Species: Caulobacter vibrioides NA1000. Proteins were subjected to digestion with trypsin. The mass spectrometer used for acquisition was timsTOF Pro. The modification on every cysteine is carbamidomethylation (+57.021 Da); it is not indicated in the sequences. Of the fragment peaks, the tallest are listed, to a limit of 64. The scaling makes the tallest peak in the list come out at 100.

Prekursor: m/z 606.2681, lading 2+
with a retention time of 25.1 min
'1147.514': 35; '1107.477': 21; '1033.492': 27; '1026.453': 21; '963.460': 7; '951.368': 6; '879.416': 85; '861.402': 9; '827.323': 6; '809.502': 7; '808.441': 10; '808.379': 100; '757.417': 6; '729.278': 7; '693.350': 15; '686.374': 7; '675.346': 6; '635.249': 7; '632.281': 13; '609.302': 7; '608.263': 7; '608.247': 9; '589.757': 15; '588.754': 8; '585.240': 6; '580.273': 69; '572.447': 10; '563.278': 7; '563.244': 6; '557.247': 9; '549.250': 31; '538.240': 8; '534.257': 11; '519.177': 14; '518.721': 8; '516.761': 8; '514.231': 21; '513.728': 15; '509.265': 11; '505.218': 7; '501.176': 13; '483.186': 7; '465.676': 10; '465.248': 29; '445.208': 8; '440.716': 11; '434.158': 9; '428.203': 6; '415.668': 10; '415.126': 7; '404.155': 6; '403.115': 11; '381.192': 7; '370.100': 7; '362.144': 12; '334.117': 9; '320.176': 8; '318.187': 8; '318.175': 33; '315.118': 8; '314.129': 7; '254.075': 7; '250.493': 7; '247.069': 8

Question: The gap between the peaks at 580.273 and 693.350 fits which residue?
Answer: The two peaks differ by 113.077; this matches leucine or isoleucine (L/I), residue mass 113.084.

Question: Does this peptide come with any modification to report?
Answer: Yes, oxidation on M3.

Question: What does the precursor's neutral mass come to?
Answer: Using (m/z − 1.00728) × 2, the mass is 1210.522 Da.

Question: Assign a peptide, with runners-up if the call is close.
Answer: NAM(+15.99)ADLDFGGGK (99%)

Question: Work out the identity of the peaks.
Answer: {"b3-H2O": 315.118, "y4": 318.175, "b4": 404.155, "y5": 465.248, "b5-H2O": 501.176, "y10-NH3++": 505.218, "y10++": 513.728, "b5": 519.177, "y11++": 549.250, "y6-NH3": 563.244, "y6": 580.273, "b6": 632.281, "y7-H2O": 675.346, "y7": 693.350, "b7-H2O": 729.278, "y8": 808.379, "y9-H2O": 861.402, "y9": 879.416, "b9": 951.368, "y10": 1026.453, "y11-CH4SO": 1033.492}

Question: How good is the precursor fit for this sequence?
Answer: Error in ppm: -5.9 (calculated m/z 606.2717).

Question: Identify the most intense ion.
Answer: m/z: 808.379 | Ion: y8 | Description: the last 8 residues (DLDFGGGK), charge 1+

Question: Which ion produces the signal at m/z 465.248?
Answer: The ion at m/z 465.248 is y5, corresponding to the last 5 residues (FGGGK), charge 1+.